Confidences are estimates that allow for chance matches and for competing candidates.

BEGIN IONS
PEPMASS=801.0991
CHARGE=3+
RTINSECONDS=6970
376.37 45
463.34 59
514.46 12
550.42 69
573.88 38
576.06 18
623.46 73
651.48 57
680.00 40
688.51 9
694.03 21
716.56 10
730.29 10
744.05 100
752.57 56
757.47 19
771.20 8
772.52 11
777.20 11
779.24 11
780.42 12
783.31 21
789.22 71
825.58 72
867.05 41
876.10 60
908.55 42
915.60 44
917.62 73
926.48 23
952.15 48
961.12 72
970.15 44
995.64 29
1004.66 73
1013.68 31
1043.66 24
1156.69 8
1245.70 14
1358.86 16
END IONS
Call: [TMT6plex]-HQVYPEYVIQYTTSSK[TMT6plex]
Confidence: 99%
Molecular formula: C105[13C]8H171N23[15N]2O32
Monoisotopic mass: 2400.2731 Da
Intensity explained: 77%
Cleavages seen: 10 of 15
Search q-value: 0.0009
Neutral mass: 2400.275 Da
Order not fixed by the main ion series: H1-Y4, P5-Y7
Peak annotations:
m/z 376.37: y1 +K[TMT6plex]
m/z 463.34: y2 +S
m/z 550.42: y3 +S
m/z 651.48: y4 +T
m/z 752.57: y5 +T
m/z 915.60: y6 +Y
m/z 1043.66: y7 +Q
m/z 1156.69: y8 +I
m/z 757.47: b4
m/z 573.88: b7++ +PEY
m/z 1245.70: b8 +V
m/z 623.46: b8++
m/z 1358.86: b9 +I
m/z 680.00: b9++
m/z 744.05: b10++ +Q
m/z 825.58: b11++ +Y
m/z 876.10: b12++ +T
m/z 926.48: b13++ +T
m/z 970.15: b14++ +S
m/z 1013.68: b15++ +S
m/z 867.05: b12-H2O++
m/z 917.62: b13-H2O++
m/z 961.12: b14-H2O++
m/z 1004.66: b15-H2O++

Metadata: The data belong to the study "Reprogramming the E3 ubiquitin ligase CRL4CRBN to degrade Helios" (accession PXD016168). The sample derives from Homo sapiens. Sample details: run type: fraction series; strain: Jurkat; material: cells; health: T-cell acute lymphoblastic leukemia cell line; time: 4 hours; tmt channels: vehicle (DMSO) x3, ALV1 1 µM, ALV2 1 µM; fraction: 21. The protein sample was treated with trypsin for digestion. The measurements used Orbitrap Fusion Lumos as the mass spectrometer and CID for fragmentation. The fragment scans are low resolution (about ±0.5 m/z).